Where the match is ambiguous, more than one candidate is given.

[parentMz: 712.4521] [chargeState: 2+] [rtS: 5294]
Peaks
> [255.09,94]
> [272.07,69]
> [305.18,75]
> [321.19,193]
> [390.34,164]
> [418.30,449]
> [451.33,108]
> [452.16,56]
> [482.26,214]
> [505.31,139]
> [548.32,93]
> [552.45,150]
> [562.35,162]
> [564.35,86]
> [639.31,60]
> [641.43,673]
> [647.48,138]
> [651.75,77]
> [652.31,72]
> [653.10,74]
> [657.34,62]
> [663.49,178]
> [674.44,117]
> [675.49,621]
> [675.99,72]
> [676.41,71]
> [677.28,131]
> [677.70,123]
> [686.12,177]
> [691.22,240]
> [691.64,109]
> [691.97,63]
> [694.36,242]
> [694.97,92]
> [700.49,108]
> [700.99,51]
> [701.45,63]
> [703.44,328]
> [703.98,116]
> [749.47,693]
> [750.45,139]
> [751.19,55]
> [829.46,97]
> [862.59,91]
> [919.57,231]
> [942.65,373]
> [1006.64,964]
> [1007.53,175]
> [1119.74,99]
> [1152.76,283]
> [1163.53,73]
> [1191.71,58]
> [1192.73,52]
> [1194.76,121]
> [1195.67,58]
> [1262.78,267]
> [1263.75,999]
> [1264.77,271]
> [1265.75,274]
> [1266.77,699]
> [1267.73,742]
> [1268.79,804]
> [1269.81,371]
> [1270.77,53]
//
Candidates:
- (+304.21)-LSGLPGLPIPR [99%]
Precursor mass error: +0.9 ppm | Intensity explained: 39% | Cleavages seen: 8 of 10
Identified fragments: {"y10+": 1006.64, "y7+": 749.47, "b4+": 675.49, "b1+": 418.30, "b7+": 942.65, "precursor-H2O++": 703.44, "b9+": 1152.76, "y9+": 919.57, "y4+": 482.26, "y10+ iso1": 1007.53, "a1+": 390.34, "b3+": 562.35, "y7+ iso1": 750.45, "b2+": 505.31, "a4+": 647.48, "b6+": 829.46, "y2-NH3+": 255.09, "y8+": 862.59, "y6+": 652.31, "y2+": 272.07, "b4-H2O+": 657.34}

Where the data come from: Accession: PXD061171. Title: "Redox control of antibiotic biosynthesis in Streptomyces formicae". The material is from Streptomyces formicae. The sample: material: whole-cell biomass; medium: SFM agar; time: 5 days growth. Enzyme used for proteolysis: trypsin. Recorded with CID fragmentation (instrument: Orbitrap Eclipse). Fragments were measured at unit resolution, so match them within 0.5 m/z.